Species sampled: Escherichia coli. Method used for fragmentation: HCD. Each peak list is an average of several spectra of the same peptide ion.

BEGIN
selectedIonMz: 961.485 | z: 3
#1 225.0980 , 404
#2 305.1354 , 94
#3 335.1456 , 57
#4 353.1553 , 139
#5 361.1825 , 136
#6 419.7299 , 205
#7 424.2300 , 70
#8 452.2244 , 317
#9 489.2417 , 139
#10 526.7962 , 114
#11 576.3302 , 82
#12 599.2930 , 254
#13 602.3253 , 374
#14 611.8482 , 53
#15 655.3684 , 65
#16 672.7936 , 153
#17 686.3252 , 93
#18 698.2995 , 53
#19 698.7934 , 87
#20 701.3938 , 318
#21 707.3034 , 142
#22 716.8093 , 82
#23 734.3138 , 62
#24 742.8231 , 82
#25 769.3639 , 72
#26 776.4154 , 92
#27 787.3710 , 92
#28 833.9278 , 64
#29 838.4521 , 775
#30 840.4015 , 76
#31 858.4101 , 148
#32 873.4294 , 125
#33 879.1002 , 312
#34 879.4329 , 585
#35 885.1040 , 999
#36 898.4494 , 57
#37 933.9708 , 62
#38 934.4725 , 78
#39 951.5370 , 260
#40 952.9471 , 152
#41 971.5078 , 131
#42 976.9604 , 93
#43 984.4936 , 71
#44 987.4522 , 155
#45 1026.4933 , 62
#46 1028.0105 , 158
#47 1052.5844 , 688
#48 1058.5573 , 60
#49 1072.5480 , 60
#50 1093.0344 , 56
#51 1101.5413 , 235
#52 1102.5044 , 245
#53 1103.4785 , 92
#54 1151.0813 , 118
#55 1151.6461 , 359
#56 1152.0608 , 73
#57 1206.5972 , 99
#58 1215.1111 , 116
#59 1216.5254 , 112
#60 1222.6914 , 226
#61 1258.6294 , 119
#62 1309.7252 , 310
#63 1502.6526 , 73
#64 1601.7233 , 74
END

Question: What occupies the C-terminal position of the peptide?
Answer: Arginine (R).

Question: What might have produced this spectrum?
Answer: TKHSQVFSTAEDNQSAVTIHVLQGER
Confidence: high

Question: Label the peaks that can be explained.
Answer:
mz,ion
225.0980,int(HS)
335.1456,int(HSQ-H2O)
353.1553,int(HSQ)
361.1825,y3+
419.7299,y7++
452.2244,int(HSQV)
489.2417,y4+
526.7962,y9++
576.3302,y10++
602.3253,y5+
611.8482,y11++
655.3684,y12++
701.3938,y6+
776.4154,y14++
787.3710,b14++
833.9278,y15++
838.4521,y7+
885.1040,y24+++
898.4494,y16++
933.9708,y17++
934.4725,y17++ M+1
951.5370,y8+
984.4936,y18++
1028.0105,y19++
1052.5844,y9+
1093.0344,y20-NH3++
1101.5413,y20++
1151.0813,y21++
1151.6461,y10+
1206.5972,y22-NH3++
1215.1111,y22++
1222.6914,y11+
1258.6294,y23++
1309.7252,y12+